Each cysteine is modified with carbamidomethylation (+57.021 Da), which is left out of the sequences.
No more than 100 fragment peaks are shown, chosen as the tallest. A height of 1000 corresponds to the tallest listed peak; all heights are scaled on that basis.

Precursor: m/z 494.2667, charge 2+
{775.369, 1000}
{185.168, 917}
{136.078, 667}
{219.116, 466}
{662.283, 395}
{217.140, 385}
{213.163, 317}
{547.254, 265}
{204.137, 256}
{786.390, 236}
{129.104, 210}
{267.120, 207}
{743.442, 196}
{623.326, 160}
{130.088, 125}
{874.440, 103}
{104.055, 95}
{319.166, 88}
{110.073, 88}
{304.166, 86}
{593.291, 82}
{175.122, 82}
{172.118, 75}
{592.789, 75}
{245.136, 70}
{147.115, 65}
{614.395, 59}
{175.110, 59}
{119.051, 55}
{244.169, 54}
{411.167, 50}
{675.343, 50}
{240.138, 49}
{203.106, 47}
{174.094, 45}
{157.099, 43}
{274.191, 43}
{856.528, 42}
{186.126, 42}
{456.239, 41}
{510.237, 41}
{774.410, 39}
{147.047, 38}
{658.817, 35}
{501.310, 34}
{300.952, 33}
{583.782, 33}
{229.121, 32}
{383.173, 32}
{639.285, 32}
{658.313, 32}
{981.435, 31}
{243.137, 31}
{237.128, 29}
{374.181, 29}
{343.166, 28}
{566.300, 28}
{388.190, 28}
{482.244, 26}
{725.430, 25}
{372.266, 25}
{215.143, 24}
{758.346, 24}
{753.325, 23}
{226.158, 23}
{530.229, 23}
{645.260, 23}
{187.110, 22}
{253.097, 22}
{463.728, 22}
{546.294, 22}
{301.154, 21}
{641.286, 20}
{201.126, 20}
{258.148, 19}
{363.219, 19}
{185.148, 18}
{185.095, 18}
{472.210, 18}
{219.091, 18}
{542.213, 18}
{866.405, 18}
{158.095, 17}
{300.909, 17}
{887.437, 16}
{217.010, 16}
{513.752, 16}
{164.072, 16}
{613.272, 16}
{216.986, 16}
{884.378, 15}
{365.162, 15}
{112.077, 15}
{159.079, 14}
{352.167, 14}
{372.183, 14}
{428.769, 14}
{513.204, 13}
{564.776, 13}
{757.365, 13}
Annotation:
175.122 y1
304.166 y2
547.254 y4
662.283 y5
775.369 y6
388.190 y6²⁺
874.440 y7
213.163 b2
158.095 y1-NH3
530.229 y4-NH3
645.260 y5-NH3
757.365 y6-H2O
758.346 y6-NH3
185.168 a2
343.166 IDN internal
472.210 IDNE internal
Likeliest peptide: LVIDNEER
Certainty: very strong, 99%
Error: +15.8 ppm
Explained intensity: 38%
Source protein: Ribonuclease J (rnjB, A0A1D2KR52)
Order not shown by the fragments: N5-E6
Another precursor seems to contribute: YMGTDHVENIDGK, 3+, precursor 493.56. Ions: y1 147.115, y2 204.137, y3 319.166, y5 546.294, y6 675.343, y7 774.410

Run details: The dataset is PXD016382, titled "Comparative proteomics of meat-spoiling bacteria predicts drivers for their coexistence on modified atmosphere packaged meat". Recorded for this sample: material: bacterial cells; medium: meat simulation medium; time: exponential growth phase. Digestion enzyme: trypsin. Instrument used: Q Exactive HF-X. Fragmentation used: HCD.